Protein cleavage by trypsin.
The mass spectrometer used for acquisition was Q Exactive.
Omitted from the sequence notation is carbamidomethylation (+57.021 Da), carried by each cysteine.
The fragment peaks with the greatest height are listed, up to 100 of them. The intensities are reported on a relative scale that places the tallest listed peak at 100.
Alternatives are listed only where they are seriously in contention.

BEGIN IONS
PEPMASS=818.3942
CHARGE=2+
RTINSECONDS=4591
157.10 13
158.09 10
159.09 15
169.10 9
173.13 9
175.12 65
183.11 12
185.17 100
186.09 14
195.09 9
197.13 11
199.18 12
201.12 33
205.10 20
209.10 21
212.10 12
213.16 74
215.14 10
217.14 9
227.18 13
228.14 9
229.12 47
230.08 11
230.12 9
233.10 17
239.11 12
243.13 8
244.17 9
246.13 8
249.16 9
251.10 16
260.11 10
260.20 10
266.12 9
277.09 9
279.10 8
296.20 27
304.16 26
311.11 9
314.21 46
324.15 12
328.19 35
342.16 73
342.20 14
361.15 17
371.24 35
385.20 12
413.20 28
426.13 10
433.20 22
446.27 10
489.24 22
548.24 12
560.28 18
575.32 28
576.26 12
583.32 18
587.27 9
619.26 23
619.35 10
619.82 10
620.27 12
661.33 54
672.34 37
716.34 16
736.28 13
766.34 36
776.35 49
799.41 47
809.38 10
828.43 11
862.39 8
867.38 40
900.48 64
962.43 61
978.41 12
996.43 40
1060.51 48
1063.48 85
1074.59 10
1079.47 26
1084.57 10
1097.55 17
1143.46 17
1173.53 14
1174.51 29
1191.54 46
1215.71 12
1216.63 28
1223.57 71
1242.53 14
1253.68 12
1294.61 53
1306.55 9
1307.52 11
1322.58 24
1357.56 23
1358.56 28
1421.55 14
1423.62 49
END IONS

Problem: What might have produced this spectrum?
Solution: LVTMQTWDTAGQER (0.99)

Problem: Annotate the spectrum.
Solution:
  158.09 y1-NH3
  159.09 imm. W
  175.12 y1
  185.17 a2
  213.16 b2
  296.20 b3-H2O
  304.16 y2
  314.21 b3
  361.15 TMQ internal
  489.24 y4
  560.28 y5
  587.27 y10-H2O++
  661.33 y6
  776.35 y7
  962.43 y8
  1063.48 y9
  1173.53 y10-H2O
  1174.51 y10-NH3
  1191.54 y10
  1322.58 y11
  1423.62 y12

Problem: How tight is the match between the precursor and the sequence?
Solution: The expected m/z is 818.3934, making the error +1.0 ppm.

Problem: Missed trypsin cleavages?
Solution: Zero missed sites.

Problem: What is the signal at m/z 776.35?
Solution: Peak m/z 776.35 -> y7: the last 7 residues (DTAGQER), charge 1+.

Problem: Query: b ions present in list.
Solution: b2 and b3.